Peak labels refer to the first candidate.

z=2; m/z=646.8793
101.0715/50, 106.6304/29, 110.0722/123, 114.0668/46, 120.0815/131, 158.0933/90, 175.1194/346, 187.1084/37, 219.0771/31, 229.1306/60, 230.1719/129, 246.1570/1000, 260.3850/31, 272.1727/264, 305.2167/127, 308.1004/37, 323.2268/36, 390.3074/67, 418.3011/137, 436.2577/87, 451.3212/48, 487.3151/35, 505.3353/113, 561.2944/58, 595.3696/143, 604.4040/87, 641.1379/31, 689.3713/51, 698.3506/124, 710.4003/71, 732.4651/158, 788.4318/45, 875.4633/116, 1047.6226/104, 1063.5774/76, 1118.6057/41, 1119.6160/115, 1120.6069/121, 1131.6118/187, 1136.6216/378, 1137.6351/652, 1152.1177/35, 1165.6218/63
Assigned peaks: 246.1570: y(2), 175.1194: y(1), 732.4651: b(4), 418.3011: b(1), 305.2167: cleaved tag, 875.4633: y(8), 505.3353: b(2), 1047.6226: b(7), 158.0933: y(1)-17, 604.4040: b(3), 390.3074: a(1), 229.1306: y(2)-17, 561.2944: y(5), 689.3713: y(6), 101.0715: Q immonium, 788.4318: y(7), 187.1084: int(SV), 487.3151: b(2)-18
Peptide call: [TMTpro]-LSVQLSDAR (very high)
Monoisotopic mass: 1291.7421 Da
Matched intensity: 47%
Cleavages seen: 6 of 8
Source protein: CUE domain-containing protein 2 (Cuedc2, Q9CXX9)
Location: 83-91
Species: Mus musculus
Neutral mass: 1291.744 Da
Order not shown by the fragments: L5-D7

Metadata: The biological source of the sample is Mus musculus. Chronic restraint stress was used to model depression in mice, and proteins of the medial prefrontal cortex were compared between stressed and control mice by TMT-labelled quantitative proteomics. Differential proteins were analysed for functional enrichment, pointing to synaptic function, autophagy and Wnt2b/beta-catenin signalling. Recorded for this sample: material: medial prefrontal cortex. The protein sample was treated with trypsin for digestion. Recorded on Orbitrap Fusion Lumos.